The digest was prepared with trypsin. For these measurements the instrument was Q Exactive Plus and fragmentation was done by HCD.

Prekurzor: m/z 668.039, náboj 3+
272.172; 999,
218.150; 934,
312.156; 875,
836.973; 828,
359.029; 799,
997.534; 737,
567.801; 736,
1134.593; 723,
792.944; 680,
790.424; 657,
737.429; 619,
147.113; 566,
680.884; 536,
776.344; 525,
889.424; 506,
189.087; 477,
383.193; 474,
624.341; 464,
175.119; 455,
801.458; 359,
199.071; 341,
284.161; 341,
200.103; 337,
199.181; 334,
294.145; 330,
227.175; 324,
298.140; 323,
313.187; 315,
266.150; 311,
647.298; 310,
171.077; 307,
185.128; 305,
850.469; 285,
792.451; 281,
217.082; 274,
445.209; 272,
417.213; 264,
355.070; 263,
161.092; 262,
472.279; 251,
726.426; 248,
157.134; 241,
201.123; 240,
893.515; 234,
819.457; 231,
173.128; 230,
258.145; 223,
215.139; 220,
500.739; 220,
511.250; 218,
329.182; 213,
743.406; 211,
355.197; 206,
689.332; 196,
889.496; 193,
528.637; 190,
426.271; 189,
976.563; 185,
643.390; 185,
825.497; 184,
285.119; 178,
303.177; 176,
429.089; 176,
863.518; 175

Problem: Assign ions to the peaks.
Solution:
147.113	y1
218.150	y2
850.469	y7
997.534	y8
1134.593	y9
567.801	y9^2
624.341	y10^2
680.884	y11^2
737.429	y12^2
801.458	y13^2
836.973	y14^2
893.515	y15^2
217.082	b2
201.123	y2-17
329.182	y3-18
792.451	y13-18^2
792.944	y13-17^2
199.071	b2-18
312.156	b3-18
383.193	b4-18
511.250	b5-18
819.457	b14-18^2
189.087	a2
157.134	internal LA-28
185.128	internal LA
199.181	internal LL-28
200.103	internal AQ
227.175	internal LL
313.187	internal LAQ
426.271	internal LAQL

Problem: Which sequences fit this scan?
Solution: ESLAQLLIHFLQYVEAK
Probability correct: 0.99
Not ruled out: -

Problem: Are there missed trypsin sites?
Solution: It has none.

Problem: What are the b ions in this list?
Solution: b2.

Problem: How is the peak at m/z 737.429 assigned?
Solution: m/z: 737.429 | Ion: y12^2 | Description: the last 12 residues (LLIHFLQYVEAK), charge 2+

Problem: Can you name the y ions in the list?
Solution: y1, y2, y7, y8, y9, y10, y11, y12, y13, y14 and y15.